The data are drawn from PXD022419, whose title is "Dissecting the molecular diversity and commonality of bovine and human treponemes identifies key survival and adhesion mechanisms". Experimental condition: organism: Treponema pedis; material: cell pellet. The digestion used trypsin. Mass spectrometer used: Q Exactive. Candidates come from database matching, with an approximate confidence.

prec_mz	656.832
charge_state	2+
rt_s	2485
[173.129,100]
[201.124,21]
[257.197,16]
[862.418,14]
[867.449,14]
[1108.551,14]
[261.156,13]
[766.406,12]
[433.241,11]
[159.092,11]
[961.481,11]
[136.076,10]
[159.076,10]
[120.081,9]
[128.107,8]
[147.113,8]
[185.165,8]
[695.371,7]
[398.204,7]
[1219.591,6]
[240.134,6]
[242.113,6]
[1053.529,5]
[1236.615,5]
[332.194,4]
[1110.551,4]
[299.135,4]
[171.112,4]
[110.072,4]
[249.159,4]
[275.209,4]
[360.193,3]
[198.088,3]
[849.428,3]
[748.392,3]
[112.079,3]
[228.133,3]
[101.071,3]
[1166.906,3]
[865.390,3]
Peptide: TGTWTAYVTAGGK (confidence 99%)
PTMs: none
Calculated mass: 1311.6459 Da
Intensity explained: 33%
Cleavages seen: 9 of 12
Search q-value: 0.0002
Order taken from the database: T1-G2, Y7-V8
Peak assignments: immonium Y at 136.076, y1 at 147.113, b2 at 159.076, immonium W at 159.092, b3-H2O at 242.113, y3 at 261.156, y4 at 332.194, y5 at 433.241, y7 at 695.371, y8-H2O at 748.392, y8 at 766.406, b8-H2O at 862.418, y9 at 867.449, y10 at 1053.529